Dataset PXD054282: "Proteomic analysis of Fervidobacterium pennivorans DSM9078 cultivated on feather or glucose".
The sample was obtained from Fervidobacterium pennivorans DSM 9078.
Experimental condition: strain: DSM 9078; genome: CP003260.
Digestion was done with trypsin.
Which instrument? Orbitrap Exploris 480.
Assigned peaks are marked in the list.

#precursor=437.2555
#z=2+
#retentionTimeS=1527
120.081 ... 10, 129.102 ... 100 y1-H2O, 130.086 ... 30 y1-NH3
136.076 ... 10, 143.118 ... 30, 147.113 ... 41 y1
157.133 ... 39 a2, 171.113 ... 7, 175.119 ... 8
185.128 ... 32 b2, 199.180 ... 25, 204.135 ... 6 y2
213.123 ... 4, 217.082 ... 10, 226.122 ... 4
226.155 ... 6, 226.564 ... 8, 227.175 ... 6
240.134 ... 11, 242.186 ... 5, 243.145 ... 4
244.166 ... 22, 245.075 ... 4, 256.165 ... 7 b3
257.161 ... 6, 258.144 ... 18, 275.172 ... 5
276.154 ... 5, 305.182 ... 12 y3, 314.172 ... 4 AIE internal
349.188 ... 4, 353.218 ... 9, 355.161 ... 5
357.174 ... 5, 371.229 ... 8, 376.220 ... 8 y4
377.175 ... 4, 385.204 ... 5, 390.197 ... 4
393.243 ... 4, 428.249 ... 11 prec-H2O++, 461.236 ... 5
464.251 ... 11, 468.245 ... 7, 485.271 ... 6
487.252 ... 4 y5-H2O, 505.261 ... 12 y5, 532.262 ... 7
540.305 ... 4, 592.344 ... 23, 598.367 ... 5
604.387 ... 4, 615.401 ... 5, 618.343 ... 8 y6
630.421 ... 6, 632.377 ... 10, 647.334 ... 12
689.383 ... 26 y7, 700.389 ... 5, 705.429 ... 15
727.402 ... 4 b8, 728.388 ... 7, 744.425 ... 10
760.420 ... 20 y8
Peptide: LAAIEATGK (prob. 0.99)
Precursor mass error: -0.3 ppm
Share of listed intensity explained: 48%
Backbone bonds with an ion: 8 of 8
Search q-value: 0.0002
Protein: HEAT repeat-containing protein (Ferpe_1712, H9UE25)
Protein positions: 612-620
Protein's organism: Fervidobacterium pennivorans
Order not shown by the fragments: none